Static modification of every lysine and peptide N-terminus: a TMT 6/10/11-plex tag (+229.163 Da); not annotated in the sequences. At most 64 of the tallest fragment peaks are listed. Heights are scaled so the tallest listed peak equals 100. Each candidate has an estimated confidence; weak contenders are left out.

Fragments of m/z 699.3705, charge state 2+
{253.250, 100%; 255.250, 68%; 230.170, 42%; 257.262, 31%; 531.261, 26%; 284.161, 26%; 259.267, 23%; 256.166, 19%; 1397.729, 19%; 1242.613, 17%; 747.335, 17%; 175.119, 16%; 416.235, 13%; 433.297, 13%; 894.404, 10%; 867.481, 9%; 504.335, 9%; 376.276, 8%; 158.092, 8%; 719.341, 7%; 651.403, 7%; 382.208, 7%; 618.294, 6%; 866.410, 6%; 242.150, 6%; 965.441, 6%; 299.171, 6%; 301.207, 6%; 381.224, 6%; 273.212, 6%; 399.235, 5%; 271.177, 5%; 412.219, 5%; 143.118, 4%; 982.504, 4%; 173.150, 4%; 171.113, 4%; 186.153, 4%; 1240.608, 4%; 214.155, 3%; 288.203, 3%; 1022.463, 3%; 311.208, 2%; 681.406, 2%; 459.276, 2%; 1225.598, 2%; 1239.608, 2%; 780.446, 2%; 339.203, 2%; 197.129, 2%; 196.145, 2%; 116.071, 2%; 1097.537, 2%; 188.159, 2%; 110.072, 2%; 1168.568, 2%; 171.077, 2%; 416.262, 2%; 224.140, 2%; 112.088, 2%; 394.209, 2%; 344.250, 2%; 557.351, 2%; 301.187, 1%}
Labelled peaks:
mz,ion
230.170,intact tag
273.212,a_1
301.207,b_1
376.276,y_1
416.235,b_2
433.297,y_2
504.335,y_3
531.261,b_3
618.294,b_4
651.403,y_4
719.341,a_5
747.335,b_5
780.446,y_5
866.410,a_6
867.481,y_6
894.404,b_6
965.441,b_7
982.504,y_7
1022.463,b_8
1097.537,y_8
1397.729,precursor
Best candidate: ADDSEFAGK [firm, 99%]
Molecular formula: C55[13C]8H98N12[15N]2O21
Precursor error: +1.7 ppm
Bond coverage: 8 of 8
Observed mass: 1396.726 Da
Residues the ladder does not order: none

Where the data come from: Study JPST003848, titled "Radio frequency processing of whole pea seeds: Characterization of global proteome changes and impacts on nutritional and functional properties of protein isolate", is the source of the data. Source organism: Lathyrus oleraceus subsp. oleraceus. Sample conditions: material: seed protein isolate. Digest: trypsin. The instrument was Q Exactive.